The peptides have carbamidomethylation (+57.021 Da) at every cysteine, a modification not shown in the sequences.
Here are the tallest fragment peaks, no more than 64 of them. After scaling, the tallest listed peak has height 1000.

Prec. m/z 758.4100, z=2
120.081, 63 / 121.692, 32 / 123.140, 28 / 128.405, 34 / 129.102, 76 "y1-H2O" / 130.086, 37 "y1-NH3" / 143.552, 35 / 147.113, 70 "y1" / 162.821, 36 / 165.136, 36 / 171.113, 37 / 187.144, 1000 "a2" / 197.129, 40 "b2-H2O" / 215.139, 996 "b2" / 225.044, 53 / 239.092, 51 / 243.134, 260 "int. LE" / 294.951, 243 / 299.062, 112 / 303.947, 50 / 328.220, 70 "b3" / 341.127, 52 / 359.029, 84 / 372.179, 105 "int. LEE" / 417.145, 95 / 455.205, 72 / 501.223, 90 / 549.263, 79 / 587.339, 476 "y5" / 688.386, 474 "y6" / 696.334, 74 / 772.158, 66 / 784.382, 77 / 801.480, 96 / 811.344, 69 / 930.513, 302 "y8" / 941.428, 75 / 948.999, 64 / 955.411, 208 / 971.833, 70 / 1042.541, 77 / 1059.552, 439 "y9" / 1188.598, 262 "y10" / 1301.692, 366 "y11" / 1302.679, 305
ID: TILEEEITPTIQ[Deamidated]K (very strong, 99%)
Calculated mass: 1514.8080 Da
Precursor mass error: -1.7 ppm
Share of listed intensity explained: 67%
Bonds covered: 7 of 12
Source protein: Structural maintenance of chromosomes protein 2 (SMC2, O95347)
Residues: 197-209
Taxon: Homo sapiens
Precursor neutral mass: 1514.805 Da
Residues the ladder does not order: T1-I2, E6-I7, P9-Q12

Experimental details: The sample comes from Homo sapiens. Proteins were cut into peptides with trypsin. Fragmentation type: HCD.